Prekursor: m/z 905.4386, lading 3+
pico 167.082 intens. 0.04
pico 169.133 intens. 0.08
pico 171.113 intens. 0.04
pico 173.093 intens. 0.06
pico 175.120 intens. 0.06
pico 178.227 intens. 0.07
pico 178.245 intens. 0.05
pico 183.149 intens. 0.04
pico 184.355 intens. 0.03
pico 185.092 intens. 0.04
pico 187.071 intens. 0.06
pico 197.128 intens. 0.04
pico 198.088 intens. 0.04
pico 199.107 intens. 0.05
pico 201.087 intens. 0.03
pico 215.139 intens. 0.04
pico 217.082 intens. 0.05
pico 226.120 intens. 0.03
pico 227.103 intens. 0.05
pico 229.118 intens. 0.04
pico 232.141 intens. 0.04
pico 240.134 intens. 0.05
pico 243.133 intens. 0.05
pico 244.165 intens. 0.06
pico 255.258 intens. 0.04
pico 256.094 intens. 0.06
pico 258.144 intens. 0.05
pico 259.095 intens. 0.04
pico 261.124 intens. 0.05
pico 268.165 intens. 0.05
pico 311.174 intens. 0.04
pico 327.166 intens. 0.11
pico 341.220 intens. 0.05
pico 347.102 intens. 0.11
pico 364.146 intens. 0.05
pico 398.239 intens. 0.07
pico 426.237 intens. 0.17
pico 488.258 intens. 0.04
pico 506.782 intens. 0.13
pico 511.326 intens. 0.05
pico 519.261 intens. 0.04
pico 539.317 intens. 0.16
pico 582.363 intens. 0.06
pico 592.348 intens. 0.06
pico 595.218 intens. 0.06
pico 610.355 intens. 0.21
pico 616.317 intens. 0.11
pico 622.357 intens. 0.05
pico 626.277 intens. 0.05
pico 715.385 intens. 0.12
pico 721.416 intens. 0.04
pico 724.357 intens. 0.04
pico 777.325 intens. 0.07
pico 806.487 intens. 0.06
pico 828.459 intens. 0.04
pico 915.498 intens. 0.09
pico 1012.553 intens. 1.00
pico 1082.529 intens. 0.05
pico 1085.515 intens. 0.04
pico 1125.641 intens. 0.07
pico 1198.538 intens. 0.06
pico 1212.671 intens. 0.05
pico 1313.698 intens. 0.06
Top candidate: DAC[Carbamidomethyl]FTSLMNTLM[Oxidation]TSLPSLVQQQGR, uncertain, 60% / DAC[Carbamidomethyl]FTSLM[Oxidation]NTLMTSLPSLVQQQGR, uncertain, 40%
Assignments, taking the likeliest candidate: 175.12: y1+, 232.14: y2+, 488.26: y4+, 616.32: y5+, 715.39: y6+, 828.46: y7+, 915.50: y8+, 1012.55: y9+, 506.78: y9++, 1125.64: y10+, 1212.67: y11+, 187.07: b2+, 347.10: b3+, 595.22: b5+, 777.33: b7-H2O+, 167.08: PS-H2O internal, 185.09: PS internal, 197.13: TL-H2O internal, 215.14: TL internal, 341.22: LVQ internal

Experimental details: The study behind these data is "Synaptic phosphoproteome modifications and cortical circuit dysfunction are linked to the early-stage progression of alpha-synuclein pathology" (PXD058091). This sample is of Mus musculus origin. Sample conditions: strain: C57; material: sensorimotor cortex homogenate; treatment: alpha-synuclein preformed fibrils; time: 3 months post-injection; extract: phosphopeptide enrichment (PolyMAC). Protease: trypsin. The instrument in this experiment was Orbitrap Fusion Lumos; ions were fragmented by HCD.